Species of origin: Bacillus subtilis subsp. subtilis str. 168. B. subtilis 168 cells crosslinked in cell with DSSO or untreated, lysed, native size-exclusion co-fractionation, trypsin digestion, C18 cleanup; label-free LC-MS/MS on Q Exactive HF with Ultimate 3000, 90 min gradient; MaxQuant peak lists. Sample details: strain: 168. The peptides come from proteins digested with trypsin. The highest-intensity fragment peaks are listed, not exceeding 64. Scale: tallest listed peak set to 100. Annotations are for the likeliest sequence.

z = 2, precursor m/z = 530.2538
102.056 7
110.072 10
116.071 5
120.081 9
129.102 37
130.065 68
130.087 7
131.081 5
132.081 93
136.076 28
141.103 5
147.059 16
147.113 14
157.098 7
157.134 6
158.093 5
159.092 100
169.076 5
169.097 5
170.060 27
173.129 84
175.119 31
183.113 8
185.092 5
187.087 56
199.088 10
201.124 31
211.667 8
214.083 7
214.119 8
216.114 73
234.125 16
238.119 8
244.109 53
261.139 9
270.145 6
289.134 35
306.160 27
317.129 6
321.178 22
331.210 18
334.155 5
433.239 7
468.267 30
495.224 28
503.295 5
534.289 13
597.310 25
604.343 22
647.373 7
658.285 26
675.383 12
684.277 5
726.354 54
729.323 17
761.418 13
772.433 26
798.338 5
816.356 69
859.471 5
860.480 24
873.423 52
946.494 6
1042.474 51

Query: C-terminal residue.
Arginine, symbol R.

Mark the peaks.
102.056 imm(E)
110.072 imm(H)
120.081 imm(F)
158.093 y1-NH3
159.092 imm(W)
175.119 y1
306.160 a2
331.210 y3
334.155 b2
468.267 y4
597.310 y5
726.354 y6
873.423 y7

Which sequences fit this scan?
WFEEHGVR (secure, 99%)

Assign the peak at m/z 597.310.
m/z 597.310 = y5; the last 5 residues (EHGVR), charge 1+.

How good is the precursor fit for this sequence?
Calculation gives m/z 530.2540, hence an error of -0.3 ppm.

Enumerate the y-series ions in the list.
y1, y3, y4, y5, y6 and y7.